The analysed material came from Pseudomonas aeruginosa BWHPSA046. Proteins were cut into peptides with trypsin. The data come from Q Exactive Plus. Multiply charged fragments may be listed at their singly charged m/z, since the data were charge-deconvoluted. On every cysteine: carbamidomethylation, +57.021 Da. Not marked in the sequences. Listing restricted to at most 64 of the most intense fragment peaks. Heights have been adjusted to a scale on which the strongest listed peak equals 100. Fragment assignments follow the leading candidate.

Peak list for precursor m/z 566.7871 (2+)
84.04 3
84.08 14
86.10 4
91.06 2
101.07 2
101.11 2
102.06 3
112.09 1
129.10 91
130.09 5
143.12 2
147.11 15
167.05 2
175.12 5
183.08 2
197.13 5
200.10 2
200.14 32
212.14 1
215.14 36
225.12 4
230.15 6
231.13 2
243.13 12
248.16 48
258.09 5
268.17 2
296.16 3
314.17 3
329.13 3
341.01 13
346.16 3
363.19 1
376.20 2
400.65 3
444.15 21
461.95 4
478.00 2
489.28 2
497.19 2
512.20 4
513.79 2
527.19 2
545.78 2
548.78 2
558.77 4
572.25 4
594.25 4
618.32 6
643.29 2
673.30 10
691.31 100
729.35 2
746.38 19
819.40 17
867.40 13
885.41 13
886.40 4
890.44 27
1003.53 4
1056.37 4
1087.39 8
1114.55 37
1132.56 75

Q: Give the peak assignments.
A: y1 +K at 147.11, y2 +T at 248.16, y3 +D at 363.19, y5 +CA at 594.25, y6 +P at 691.31, y6++ at 346.16, y7 +K at 819.40, y8 +A at 890.44, y9 +L at 1003.53, b2 +EL at 243.13, b3 +A at 314.17, b8 at 885.41, y1-H2O at 129.10, y1-NH3 at 130.09, y2-H2O at 230.15, y2-NH3 at 231.13, y6-H2O at 673.30, b2-H2O at 225.12, b3-H2O at 296.16, b8-H2O at 867.40, a1 at 102.06, a2 at 215.14, p at 1132.56, AK internal at 200.14, PC internal at 258.09, PCA internal at 329.13, PCAD internal at 444.15, imm E-H2O at 84.04, imm K-NH3 at 84.08, imm L/I at 86.10, imm K at 101.11

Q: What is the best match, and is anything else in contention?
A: ELAKPCADTK
How sure: almost certain, 99%
Runners-up: none found

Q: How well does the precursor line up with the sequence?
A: +0.2 ppm, based on a calculated m/z of 566.7870.

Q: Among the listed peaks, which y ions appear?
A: y1, y2, y3, y5, y6, y7, y8 and y9.

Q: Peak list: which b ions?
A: b2, b3 and b8.